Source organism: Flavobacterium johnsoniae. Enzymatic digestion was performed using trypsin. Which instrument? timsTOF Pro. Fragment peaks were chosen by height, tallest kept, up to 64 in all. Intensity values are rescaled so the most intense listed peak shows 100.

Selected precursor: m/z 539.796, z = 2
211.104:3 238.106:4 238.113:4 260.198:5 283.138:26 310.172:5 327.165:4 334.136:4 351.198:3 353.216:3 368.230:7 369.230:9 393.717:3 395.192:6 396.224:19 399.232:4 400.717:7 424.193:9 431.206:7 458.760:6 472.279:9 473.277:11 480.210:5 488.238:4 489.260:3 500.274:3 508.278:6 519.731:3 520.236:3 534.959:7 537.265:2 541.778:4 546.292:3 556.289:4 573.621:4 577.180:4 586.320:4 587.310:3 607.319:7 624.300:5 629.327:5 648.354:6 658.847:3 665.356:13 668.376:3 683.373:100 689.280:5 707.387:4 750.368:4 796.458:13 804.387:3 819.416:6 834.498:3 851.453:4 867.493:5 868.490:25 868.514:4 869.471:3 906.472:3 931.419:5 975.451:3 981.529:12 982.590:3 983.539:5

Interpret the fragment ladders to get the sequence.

The uncharged mass of the precursor at m/z 539.796 (2+) is 1077.577 Da.

y-ion ladder, read starting at the C-terminus, from H2O plus a proton (19.018):
y2 260.198: +241.180 = a mass that would fit K + L/I
y4 472.279: +212.081 = a mass that would fit D + P
y5 586.320: +114.041 = N
y6 683.373: +97.053 = P
y7 796.458: +113.085 = L/I
y8 867.493: +71.035 = A
y9 981.529: +114.036 = N
Delta mass, final y ion to intact peptide (MH+): 97.06 = P

The b series goes from the N-terminus, and its starting value is a proton (1.007):
b(n) 283.138: +282.131 = a stretch that the mass alone does not identify
b(n) 396.224: +113.086 = L/I
b(n) 607.319: +211.095 = a mass that would fit N + P

Reading, N- to C-terminus: PNALPN[212.081 Da][241.180 Da] (unresolved stretches are given as masses). L stands for leucine or isoleucine, which have the same mass.

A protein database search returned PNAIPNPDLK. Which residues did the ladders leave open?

212.081: PD, 212.080 by calculation
241.180: LK, 241.179 by calculation
Peptide mass: 1077.582 Da (calculated).

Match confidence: 99%
Peak annotations: 260.20 y2 +LK, 472.28 y4 +PD, 586.32 y5 +N, 683.37 y6 +P, 796.46 y7 +I, 867.49 y8 +A, 981.53 y9 +N, 283.14 b3 +PNA, 396.22 b4 +I, 607.32 b6 +PN, 665.36 y6-H2O, 368.23 a4, 537.27 PNPDL internal